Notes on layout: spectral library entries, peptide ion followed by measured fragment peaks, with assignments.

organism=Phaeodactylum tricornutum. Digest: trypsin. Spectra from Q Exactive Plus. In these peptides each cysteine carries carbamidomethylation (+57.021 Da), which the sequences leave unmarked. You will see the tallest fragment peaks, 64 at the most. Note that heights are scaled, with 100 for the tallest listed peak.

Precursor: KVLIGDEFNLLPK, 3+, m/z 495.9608
103.054	4	?
110.071	8	?
115.087	3	?
120.081	100	immonium F
127.050	4	?
129.102	38	y1-H2O
130.050	3	?
130.086	10	y1-NH3
136.075	13	?
141.102	5	?
143.118	12	?
147.112	21	y1
157.133	4	?
159.091	9	?
173.055	8	int(GD)
173.128	8	?
175.118	11	?
177.102	3	?
183.149	5	?
185.165	4	int(VL-CO)
191.117	7	?
197.164	11	?
199.180	10	int(LI-CO)
200.139	8	int(NL-CO)
211.143	4	b2-NH3
213.159	4	int(VL)
226.154	13	y2-H2O
227.175	4	int(LI)
228.133	8	int(NL)
231.112	3	?
244.165	81	y2
245.076	3	int(DE)
262.118	12	int(FN)
286.139	3	int(IGD)
288.202	3	?
302.098	4	int(GDE)
313.260	3	a3
323.242	5	b3-H2O
341.217	4	int(NLL)
341.254	11	b3
357.248	14	y3
373.149	4	?
375.201	9	int(FNL)
387.270	5	?
399.219	3	?
415.181	4	int(IGDE)
426.342	6	a4
454.338	7	b4
470.333	6	y4
488.281	6	?
511.358	4	b5
528.264	4	?
534.336	5	?
562.270	3	?
567.351	5	y5-NH3
584.376	10	y5
587.349	5	?
600.308	3	?
626.386	11	b6
727.432	3	a7
731.442	6	y6
755.429	9	b7
773.437	5	?
1016.530	4	b9
Probability correct: 0.99

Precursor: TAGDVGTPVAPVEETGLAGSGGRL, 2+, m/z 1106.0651
169.133	10	int(PV-CO)
173.092	8	b2
175.119	3	?
197.128	9	int(PV)
201.123	4	?
230.113	3	b3
243.133	3	?
244.092	3	int(AGD)
268.165	8	int(PVA)
296.196	6	?
327.129	7	b4-H2O
345.140	19	b4
399.188	3	?
402.244	3	y4
408.223	3	?
416.215	6	a5
426.195	6	b5-H2O
444.206	7	b5
467.187	4	?
483.217	8	b6-H2O
485.197	5	?
501.231	5	b6
503.208	3	?
540.244	3	?
541.260	3	?
546.299	10	y6
556.266	3	?
566.255	14	?
574.280	3	a7
584.266	15	b7-H2O
602.277	10	b7
610.401	3	?
617.336	9	y7
671.850	5	y14^2
707.366	4	y15^2
780.384	6	b9-H2O
787.439	6	y9
805.423	4	y17^2
833.410	4	?
851.426	6	b10-H2O
869.432	3	b10
884.487	4	?
888.488	10	y10
995.568	5	?
1017.529	10	y11
1108.648	4	?
1146.569	10	y12
1229.609	3	?
1236.709	3	?
1245.641	4	y13
1325.671	3	y14-NH3
1342.695	81	y14
1383.771	3	?
1413.732	41	y15
1484.827	3	?
1496.757	3	?
1512.811	6	y16
1571.857	5	?
1591.843	3	y17-H2O
1609.852	100	y17
1710.924	5	?
1711.889	4	?
1749.900	4	y19-H2O
1767.936	32	?
Probability correct: 0.99

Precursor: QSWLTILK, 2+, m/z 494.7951
70.065	7	?
72.081	9	?
84.044	18	immonium Q-NH3
84.081	16	immonium K-NH3
86.096	100	immonium L/I
87.055	3	?
88.039	5	?
101.071	15	a1
120.080	13	?
126.054	6	?
129.102	27	y1-H2O
130.065	5	?
130.085	22	y1-NH3
132.080	3	?
136.075	3	?
147.112	42	y1
158.092	3	?
159.091	62	immonium W
170.059	4	?
170.091	8	?
171.075	11	?
175.118	10	?
184.071	3	?
187.085	12	?
187.142	7	int(LT-CO)
188.102	6	a2
191.117	4	?
198.086	11	b2-H2O
199.071	6	b2-NH3
199.178	3	?
202.081	4	?
215.137	15	int(LT)
216.096	5	b2
230.076	11	?
242.185	6	y2-H2O
260.195	38	y2
272.174	5	?
274.116	4	int(SW)
310.210	10	int(LTI-H2O)
328.220	6	int(LTI)
357.154	4	?
367.137	9	?
373.279	9	y3
378.733	6	y6-NH3^2
383.205	4	int(WLT-H2O)
384.163	5	b3-H2O
385.148	6	b3-NH3
401.215	4	int(WLT)
458.304	4	?
459.309	4	?
470.233	6	?
474.325	28	y4
485.786	13	prec-H2O^2
497.242	5	b4-H2O
569.398	3	y5-H2O
580.284	17	?
581.273	8	?
587.409	18	y5
598.291	7	b5-H2O
644.384	5	?
645.385	12	?
693.365	7	?
711.379	5	b6-H2O
773.487	7	y6
Probability correct: 0.99

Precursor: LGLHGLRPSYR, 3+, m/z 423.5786
101.071	10	?
102.055	7	?
110.071	65	immonium H
112.087	8	immonium R-NH3
115.086	5	?
119.049	5	?
120.080	42	?
127.086	4	?
129.102	30	?
130.086	5	?
136.075	32	immonium Y
143.117	26	a2
147.112	4	?
158.092	7	y1-NH3
159.091	5	?
166.061	4	?
171.112	16	b2
173.128	5	?
175.118	44	y1
176.107	6	?
177.101	4	?
183.112	5	?
185.091	5	int(PS)
185.164	55	?
195.087	6	int(HG)
201.123	6	?
203.102	4	?
213.159	14	?
221.128	68	?
223.153	4	int(LH-CO)
231.114	4	?
249.122	14	?
249.159	5	?
251.149	6	int(LH)
286.155	4	?
290.160	9	?
308.170	11	int(GLH)
329.181	60	y8^3
332.159	4	?
360.234	31	?
366.877	4	y9^3
374.202	5	?
385.882	13	y10^3
396.229	5	y6^2
463.250	6	?
472.258	3	?
475.261	20	?
484.755	29	y8-NH3^2
493.268	68	y8^2
497.720	4	?
522.265	24	y4
549.809	22	y9^2
552.287	4	?
560.795	4	?
569.808	10	y10-NH3^2
578.320	100	y10^2
604.302	11	?
654.318	6	?
661.334	5	y5-NH3
705.347	13	?
733.397	5	?
788.436	4	?
806.395	22	?
831.451	16	y7-NH3
Probability correct: 0.99